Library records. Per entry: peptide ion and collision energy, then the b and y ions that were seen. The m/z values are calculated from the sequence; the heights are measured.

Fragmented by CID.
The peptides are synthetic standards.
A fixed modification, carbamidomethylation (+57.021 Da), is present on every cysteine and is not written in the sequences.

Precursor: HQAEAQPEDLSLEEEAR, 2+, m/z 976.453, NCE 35
    337.162;2% = b_3+
    375.199;2% = y_3+
    466.204;5% = b_4+
    504.241;4% = y_4+
    537.242;6% = b_5+
    633.284;4% = y_5+
    665.300;29% = b_6+
    746.368;4% = y_6+
    833.400;10% = y_7+
    891.396;3% = b_8+
    907.924;4% = y_16++
    946.484;24% = y_8+
    1006.422;10% = b_9+
    1061.511;7% = y_9+
    1119.506;5% = b_10+
    1190.554;3% = y_10+
    1206.539;2% = b_11+
    1287.606;100% = y_11+
    1319.623;2% = b_12+
    1415.665;9% = y_12+
    1448.665;3% = b_13+
    1486.702;14% = y_13+
    1577.708;2% = b_14+
    1615.745;9% = y_14+
    1686.782;29% = y_15+
    1706.750;3% = b_15+
    1814.840;1% = y_16+

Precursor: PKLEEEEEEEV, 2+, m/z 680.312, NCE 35
    226.155;3% = b_2+
    247.129;3% = y_2+
    339.239;3% = b_3+
    376.171;2% = y_3+
    468.282;6% = b_4+
    492.730;5% = b_8++
    505.214;2% = y_4+
    557.251;12% = b_9++
    597.324;8% = b_5+
    621.772;100% = b_10++
    631.785;5% = y_10++
    634.257;5% = y_5+
    726.367;9% = b_6+
    763.299;3% = y_6+
    855.409;10% = b_7+
    892.342;2% = y_7+
    984.452;15% = b_8+
    1113.495;19% = b_9+
    1134.469;1% = y_9+
    1242.537;5% = b_10+
    1262.563;2% = y_10+

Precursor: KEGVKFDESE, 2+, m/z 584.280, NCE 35
    235.092;34% = y_2+
    258.145;24% = b_2+
    315.166;5% = b_3+
    345.203;8% = b_6++
    364.135;11% = y_3+
    377.666;5% = y_6++
    402.716;13% = b_7++
    414.235;37% = b_4+
    427.201;11% = y_7++
    455.711;8% = y_8++
    467.237;26% = b_8++
    479.162;24% = y_4+
    510.753;42% = b_9++
    520.233;29% = y_9++
    542.330;58% = b_5+
    626.230;18% = y_5+
    689.398;26% = b_6+
    754.325;61% = y_6+
    804.425;50% = b_7+
    853.394;8% = y_7+
    910.415;100% = y_8+
    933.468;47% = b_8+
    1020.500;18% = b_9+
    1039.458;100% = y_9+

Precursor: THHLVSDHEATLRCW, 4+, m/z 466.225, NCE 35
    188.590;7% = b_3++
    205.097;4% = y_1+
    239.114;13% = b_2+
    245.132;3% = b_4++
    294.666;21% = b_5++
    309.819;10% = b_8+++
    317.660;2% = y_4++
    338.182;3% = b_6++
    352.833;77% = b_9+++
    358.171;7% = y_8+++
    365.128;6% = y_2+
    368.184;8% = y_5++
    376.173;100% = b_3+
    395.696;8% = b_7++
    396.514;3% = y_9+++
    403.703;2% = y_6++
    410.195;7% = b_11+++
    425.524;1% = y_10+++
    447.890;4% = b_12+++
    458.547;2% = y_11+++
    489.257;17% = b_4+
    496.242;5% = y_12+++
    499.923;9% = b_13+++
    521.229;24% = y_3+
    528.747;14% = b_9++
    536.753;11% = y_8++
    541.928;10% = y_13+++
    553.267;14% = b_14+++
    564.265;6% = b_10++
    588.325;30% = b_5+
    594.267;2% = y_9++
    614.789;11% = b_11++
    634.313;19% = y_4+
    637.783;89% = y_10++
    687.317;13% = y_11++
    735.361;39% = y_5+
    743.859;4% = y_12++
    790.384;7% = b_7+
    806.398;22% = y_6+
    935.440;3% = y_7+

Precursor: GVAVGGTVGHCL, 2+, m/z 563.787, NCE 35
    228.134;24% = b_3+
    292.133;5% = y_2+
    327.203;22% = b_4+
    372.179;1% = y_7++
    384.224;11% = b_5+
    400.690;1% = y_8++
    418.225;2% = b_10++
    429.191;12% = y_3+
    441.246;10% = b_6+
    450.224;18% = y_9++
    485.742;32% = y_10++
    486.213;59% = y_4+
    498.240;28% = b_11++
    535.277;6% = y_11++
    542.293;17% = b_7+
    585.281;15% = y_5+
    641.362;13% = b_8+
    686.329;9% = y_6+
    698.383;6% = b_9+
    743.350;28% = y_7+
    800.372;100% = y_8+
    835.442;6% = b_10+
    899.440;34% = y_9+
    970.477;9% = y_10+
    995.473;2% = b_11+